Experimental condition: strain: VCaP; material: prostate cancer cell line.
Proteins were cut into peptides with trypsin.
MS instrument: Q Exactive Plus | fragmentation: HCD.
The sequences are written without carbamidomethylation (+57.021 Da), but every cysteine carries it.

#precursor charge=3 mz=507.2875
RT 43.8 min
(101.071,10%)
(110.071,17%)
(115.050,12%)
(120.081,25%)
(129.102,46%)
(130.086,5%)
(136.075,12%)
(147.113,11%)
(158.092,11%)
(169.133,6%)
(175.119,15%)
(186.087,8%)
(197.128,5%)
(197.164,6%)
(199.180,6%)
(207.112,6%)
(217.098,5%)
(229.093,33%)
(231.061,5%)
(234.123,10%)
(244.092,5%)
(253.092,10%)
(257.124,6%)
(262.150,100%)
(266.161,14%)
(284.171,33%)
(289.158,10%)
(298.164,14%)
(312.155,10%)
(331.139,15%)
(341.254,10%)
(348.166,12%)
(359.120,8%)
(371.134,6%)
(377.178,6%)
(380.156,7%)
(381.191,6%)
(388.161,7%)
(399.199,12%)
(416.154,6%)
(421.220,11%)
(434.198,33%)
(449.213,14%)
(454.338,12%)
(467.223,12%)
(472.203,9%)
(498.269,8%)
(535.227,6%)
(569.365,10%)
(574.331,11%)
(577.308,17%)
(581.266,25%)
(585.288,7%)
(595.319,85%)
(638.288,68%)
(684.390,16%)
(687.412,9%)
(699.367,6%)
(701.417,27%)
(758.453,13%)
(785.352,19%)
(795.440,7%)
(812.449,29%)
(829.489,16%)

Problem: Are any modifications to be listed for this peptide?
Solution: No, none to report.

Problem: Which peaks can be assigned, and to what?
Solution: imm. Q (101.07); imm. H (110.07); y1-H2O (129.10); y1-NH3 (130.09); y1 (147.11); y2-H2O (266.16); y2 (284.17); y5-H2O 2+ (289.16); y5 2+ (298.16); internal PVD (312.16); b3 (341.25); internal DDQ (359.12); y3-H2O (381.19); y3 (399.20); internal PVDH (449.21); b4 (454.34); internal IDDQ (472.20); y4 (498.27); b5 (569.37); y5-H2O (577.31); y5 (595.32); b6 (684.39); b7 (812.45)

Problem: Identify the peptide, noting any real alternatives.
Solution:
1. KVIIDDQLPVDHK [confident]
Apparently also in the isolation window: GGNFGFGDSR, 2+, precursor 507.22. Ions: b2 (115.05); y1 (175.12); b3 (229.09); y2 (262.15); y3 (377.18); y4 (434.20); y5 (581.27); y6 (638.29); y7 (785.35)